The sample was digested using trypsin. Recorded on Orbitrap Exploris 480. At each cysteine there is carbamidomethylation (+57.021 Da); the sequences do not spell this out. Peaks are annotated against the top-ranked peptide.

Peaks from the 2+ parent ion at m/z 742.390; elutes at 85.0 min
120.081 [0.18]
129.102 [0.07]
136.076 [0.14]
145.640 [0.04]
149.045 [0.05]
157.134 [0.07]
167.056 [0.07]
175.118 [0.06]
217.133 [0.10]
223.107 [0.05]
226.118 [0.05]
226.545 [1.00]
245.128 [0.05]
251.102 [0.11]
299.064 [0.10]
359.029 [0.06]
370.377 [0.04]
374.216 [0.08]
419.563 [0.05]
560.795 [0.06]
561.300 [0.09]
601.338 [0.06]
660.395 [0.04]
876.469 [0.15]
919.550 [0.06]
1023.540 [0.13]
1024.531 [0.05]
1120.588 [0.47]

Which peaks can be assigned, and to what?
120.081 = imm(F), 136.076 = imm(Y), 175.118 = y_1, 217.133 = internal PF-CO, 223.107 = a_2, 245.128 = internal PF, 251.102 = b_2, 374.216 = y_3, 560.795 = y_9 2+, 601.338 = y_5, 876.469 = y_7, 1023.540 = y_8, 1120.588 = y_9

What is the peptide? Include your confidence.
YSIPFFQNIAQR - secure, 99%

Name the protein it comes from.
Clavaminate synthase-like protein (DAEQUDRAFT_665462, A0A165S874, Daedalea quercina), residues 274 to 285 (other genes whose proteins hold it: 1).

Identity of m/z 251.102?
The ion b_2 accounts for m/z 251.102: the first 2 residues (YS), charge 1+.

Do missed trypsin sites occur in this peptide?
No missed cleavages.